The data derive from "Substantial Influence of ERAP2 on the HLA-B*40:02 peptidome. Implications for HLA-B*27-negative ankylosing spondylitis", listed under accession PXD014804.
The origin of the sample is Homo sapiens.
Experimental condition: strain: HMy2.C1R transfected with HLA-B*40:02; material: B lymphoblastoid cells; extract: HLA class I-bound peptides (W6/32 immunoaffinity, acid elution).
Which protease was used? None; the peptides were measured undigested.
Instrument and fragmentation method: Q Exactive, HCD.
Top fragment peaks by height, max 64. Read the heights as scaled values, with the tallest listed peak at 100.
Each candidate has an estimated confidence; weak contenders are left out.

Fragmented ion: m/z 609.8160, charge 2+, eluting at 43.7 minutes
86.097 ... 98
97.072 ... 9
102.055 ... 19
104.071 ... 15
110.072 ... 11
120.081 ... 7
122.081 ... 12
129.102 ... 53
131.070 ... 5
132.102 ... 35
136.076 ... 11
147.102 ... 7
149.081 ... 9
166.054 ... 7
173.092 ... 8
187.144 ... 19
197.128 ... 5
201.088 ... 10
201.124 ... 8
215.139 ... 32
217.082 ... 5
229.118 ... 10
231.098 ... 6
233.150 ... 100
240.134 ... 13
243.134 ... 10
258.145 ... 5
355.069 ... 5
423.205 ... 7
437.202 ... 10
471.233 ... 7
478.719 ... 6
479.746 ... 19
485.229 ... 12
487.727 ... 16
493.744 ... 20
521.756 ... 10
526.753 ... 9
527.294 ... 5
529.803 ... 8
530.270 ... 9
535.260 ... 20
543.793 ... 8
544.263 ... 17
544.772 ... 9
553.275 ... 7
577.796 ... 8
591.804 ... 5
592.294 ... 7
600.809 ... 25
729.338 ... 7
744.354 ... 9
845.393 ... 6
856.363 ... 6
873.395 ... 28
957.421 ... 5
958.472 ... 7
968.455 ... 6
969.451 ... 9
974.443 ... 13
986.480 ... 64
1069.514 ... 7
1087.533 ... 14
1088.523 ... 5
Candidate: KEKDNEELTI (prob. 99%)
Modified residues: none
Formula: C51H87N13O21
Calculated monoisotopic mass: 1217.6139 Da
Matched intensity: 57%
Bond coverage: 5 of 9
Protein: La-related protein 4 (LARP4, Q71RC2)
Organism: Homo sapiens
Fragment matches:
132.102 → y_1
233.150 → y_2
258.145 → b_2
744.354 → b_6
873.395 → b_7
437.202 → b_7^2
986.480 → b_8
493.744 → b_8^2
1087.533 → b_9
544.263 → b_9^2
215.139 → y_2-H2O
240.134 → b_2-H2O
856.363 → b_7-NH3
969.451 → b_8-NH3
485.229 → b_8-NH3^2
1069.514 → b_9-H2O
535.260 → b_9-H2O^2
600.809 → prec-H2O^2
243.134 → internal EL
86.097 → imm L/I
102.055 → imm E